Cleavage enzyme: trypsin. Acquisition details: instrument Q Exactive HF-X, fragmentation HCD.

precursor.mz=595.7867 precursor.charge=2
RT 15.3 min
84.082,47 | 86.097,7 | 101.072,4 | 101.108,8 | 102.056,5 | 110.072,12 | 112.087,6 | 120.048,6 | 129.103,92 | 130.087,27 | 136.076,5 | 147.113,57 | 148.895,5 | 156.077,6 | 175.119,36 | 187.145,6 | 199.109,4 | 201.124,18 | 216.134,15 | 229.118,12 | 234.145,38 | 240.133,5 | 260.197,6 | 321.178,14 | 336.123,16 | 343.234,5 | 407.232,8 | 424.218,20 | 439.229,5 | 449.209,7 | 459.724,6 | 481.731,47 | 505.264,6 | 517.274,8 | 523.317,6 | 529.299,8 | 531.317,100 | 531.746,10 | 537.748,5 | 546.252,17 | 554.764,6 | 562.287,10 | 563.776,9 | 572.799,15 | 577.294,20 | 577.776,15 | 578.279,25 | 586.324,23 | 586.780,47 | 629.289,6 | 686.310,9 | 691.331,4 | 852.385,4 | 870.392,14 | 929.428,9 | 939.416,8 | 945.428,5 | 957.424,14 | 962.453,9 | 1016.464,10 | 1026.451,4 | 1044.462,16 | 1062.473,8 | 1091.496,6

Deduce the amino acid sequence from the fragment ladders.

Neutral mass 1189.559 Da (precursor m/z 595.7867, 2+).

Reading the y ions from the C-terminus, with water plus a proton (19.018) as the start:
y1 147.113: +128.095 = K
y2 234.145: +87.032 = S
y3 321.178: +87.033 = S
y5 505.264: +184.086 = a gap (could be P + S, in either order)
y6 562.287: +57.023 = G
y7 691.331: +129.044 = E
y9 962.453: +271.122 = a gap (could be D + R, in either order)
y10 1091.496: +129.043 = E
Difference between MH+ and the last y ion: 99.07 = V

b ions in order from the N-terminus, measured from a proton (1.007):
b2 229.118: +228.111 = a gap (could be D + L/I, or E + V, or M + P, in either order)
b 629.289: +400.171 = a stretch of undetermined residues
b 686.310: +57.021 = G
b 870.392: +184.082 = a gap (could be P + S, in either order)
b 957.424: +87.032 = S
b 1044.462: +87.038 = S
Interval from the last b ion to the full peptide (MH+ less H2O): 128.09 = K

Partial sequence: VE[271.122 Da]EG[184.082 Da]SSK.

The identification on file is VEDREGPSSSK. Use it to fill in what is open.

271.122: DR, 271.128 by calculation
184.082: PS, 184.085 by calculation
Calculated mass 1189.557 Da; observed 1189.559 Da.

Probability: 0.99
Peak labels:
y1-H2O	129.103
y1	147.113
immonium K-NH3	84.082
precursor-H2O 2+	586.780
y9 2+	481.731
y2	234.145
y1-NH3	130.087
y8 2+	424.218
a2	201.124
y10 2+	546.252
b10	1044.462
y2-H2O	216.134
b9	957.424
y3	321.178
b8	870.392
b2	229.118
a10	1016.464
y6	562.287
b6	686.310
y9	962.453
a9	929.428
b9-H2O	939.416
immonium K	101.108
immonium R-NH3	112.087
b5	629.289
y10	1091.496
y5	505.264
y9-NH3	945.428
immonium E	102.056
b8-H2O	852.385
b10-H2O	1026.451
y7	691.331